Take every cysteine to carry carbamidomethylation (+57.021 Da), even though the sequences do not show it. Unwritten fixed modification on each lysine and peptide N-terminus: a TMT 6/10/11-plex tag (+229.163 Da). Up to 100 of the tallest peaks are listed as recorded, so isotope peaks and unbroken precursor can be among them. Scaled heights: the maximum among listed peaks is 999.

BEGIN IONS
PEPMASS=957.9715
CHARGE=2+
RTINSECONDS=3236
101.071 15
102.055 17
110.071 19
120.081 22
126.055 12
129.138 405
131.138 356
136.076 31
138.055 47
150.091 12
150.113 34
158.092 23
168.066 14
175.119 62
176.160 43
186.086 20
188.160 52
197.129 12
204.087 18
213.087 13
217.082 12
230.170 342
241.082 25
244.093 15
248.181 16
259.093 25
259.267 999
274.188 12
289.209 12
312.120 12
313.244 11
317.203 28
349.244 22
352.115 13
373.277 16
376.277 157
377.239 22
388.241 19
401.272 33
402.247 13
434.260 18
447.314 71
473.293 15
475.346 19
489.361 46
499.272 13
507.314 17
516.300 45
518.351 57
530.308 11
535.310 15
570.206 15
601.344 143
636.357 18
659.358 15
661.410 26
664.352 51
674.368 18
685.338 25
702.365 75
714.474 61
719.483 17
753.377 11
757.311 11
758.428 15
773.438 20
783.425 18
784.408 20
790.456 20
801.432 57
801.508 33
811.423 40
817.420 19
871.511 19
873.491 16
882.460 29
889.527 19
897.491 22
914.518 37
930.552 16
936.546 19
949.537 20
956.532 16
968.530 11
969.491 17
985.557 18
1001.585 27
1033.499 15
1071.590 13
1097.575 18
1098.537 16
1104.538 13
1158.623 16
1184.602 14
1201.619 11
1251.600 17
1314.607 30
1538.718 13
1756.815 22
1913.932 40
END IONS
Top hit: FGTEFASETDAQQVR (prob. 99%)
Modified residues: only the fixed ones | Molecular formula: C80[13C]4H128N21[15N]O29 | Calculated mass: 1913.9322 Da | Precursor mass error: -2.0 ppm | Matched intensity: 39% | Bonds covered: 13 of 14 | Termini: one end was not made by the enzyme | Residues whose order the peaks leave open: T9-D10
Fragment assignments: imm(Q) at 101.07; imm(E) at 102.06; imm(F) at 120.08; reporter ion at 129.14; reporter ion at 131.14; y1-NH3 at 158.09; y1 at 175.12; cleaved tag at 230.17; y2 at 274.19; a1 at 349.24; b1 at 377.24; y3 at 402.25; b2 at 434.26; a3 at 507.31; y4 at 530.31; b3 at 535.31; y5 at 601.34; a4 at 636.36; b4 at 664.35; a5 at 783.43; b5 at 811.42; y7 at 817.42; b6 at 882.46; b7 at 969.49; y9 at 1033.50; b8 at 1098.54; y10 at 1104.54; y11 at 1251.60; b10 at 1314.61; y14 at 1538.72

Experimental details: Source organism: Bacillus subtilis PY79. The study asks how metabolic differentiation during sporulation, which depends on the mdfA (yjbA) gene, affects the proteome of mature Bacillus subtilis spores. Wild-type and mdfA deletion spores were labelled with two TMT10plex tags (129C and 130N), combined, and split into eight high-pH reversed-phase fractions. Experimental condition: strain: PY79; material: mature spores; extract: high pH reversed-phase peptide fraction; fraction: 1. Digestion enzyme: trypsin. Data acquired on Orbitrap Fusion.